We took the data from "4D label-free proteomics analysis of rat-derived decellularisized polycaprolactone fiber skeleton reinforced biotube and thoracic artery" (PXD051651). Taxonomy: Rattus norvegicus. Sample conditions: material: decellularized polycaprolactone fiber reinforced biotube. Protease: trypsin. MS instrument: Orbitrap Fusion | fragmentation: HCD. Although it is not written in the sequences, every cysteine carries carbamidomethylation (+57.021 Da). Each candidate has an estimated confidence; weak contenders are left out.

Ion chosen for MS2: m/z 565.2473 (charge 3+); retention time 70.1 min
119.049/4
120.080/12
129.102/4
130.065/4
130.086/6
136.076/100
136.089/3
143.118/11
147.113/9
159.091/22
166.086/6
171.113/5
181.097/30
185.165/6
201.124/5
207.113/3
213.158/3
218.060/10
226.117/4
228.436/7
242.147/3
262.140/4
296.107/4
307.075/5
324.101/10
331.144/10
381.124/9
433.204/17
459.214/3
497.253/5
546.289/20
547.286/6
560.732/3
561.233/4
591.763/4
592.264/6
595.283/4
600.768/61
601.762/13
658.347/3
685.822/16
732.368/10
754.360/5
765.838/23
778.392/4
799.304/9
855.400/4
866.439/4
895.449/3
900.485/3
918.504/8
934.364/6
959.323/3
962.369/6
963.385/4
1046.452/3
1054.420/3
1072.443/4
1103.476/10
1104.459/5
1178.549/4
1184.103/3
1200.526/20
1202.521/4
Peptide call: YCGLPGEYWLGNDK, carrying a sodium ion in place of a proton (+21.982 Da) at an undetermined site - very likely
Protein: Fibrinogen beta chain (Fgb, P14480)
Species: Rattus norvegicus
Interpreted peaks:
- 129.102: y1-18
- 130.086: y1-17
- 136.076: imm(Y)
- 143.118: int(GL-28)
- 147.113: y1
- 159.091: imm(W)
- 171.113: int(GL)
- 218.060: int(CG)
- 262.140: y2
- 296.107: a2
- 324.101: b2
- 331.144: int(CGL)
- 381.124: b3
- 433.204: y4
- 546.289: y5
- 591.763: y10-18^2+
- 592.264: y10-18^2+ isotope
- 600.768: y10^2+
- 685.822: y12^2+
- 732.368: y6
- 765.838: y13^2+
- 799.304: b7
- 962.369: b8
- 1046.452: y8
- 1103.476: y9
- 1200.526: y10